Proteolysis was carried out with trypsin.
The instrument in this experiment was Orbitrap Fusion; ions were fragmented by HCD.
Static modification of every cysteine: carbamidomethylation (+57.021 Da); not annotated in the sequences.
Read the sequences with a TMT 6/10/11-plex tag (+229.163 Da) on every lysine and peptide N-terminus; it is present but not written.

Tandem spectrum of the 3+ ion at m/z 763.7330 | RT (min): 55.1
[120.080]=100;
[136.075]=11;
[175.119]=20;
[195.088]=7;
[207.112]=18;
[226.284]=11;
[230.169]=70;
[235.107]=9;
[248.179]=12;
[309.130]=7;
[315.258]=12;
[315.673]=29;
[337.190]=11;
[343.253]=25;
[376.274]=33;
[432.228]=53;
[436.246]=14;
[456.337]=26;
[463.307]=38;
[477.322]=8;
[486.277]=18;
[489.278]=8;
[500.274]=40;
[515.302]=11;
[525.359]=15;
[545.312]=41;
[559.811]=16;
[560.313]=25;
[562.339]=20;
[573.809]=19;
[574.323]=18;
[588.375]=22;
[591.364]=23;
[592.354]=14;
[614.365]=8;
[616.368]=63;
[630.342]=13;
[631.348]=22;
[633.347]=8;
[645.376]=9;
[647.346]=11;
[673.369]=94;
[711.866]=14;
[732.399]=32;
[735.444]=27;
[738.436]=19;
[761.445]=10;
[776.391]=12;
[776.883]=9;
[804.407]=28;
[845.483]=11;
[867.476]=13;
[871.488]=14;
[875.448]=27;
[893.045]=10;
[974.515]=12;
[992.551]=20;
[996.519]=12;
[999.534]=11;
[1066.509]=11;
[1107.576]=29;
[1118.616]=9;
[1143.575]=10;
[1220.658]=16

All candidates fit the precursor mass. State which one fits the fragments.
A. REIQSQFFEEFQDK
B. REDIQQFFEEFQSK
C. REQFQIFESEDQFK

Result: B, REDIQQFFEEFQSK. Matched b and y ions: 5 for A, 17 for B and 1 for C.

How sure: almost certain
Annotation:
376.274 → y1
463.307 → y2
591.364 → y3
738.436 → y4
867.476 → y5
996.519 → y6
1143.575 → y7
630.342 → b3
315.673 → b3²⁺
871.488 → b5
436.246 → b5²⁺
999.534 → b6
500.274 → b6²⁺
573.809 → b7²⁺
647.346 → b8²⁺
711.866 → b9²⁺
776.391 → b10²⁺
120.080 → imm. F
230.169 → cleaved tag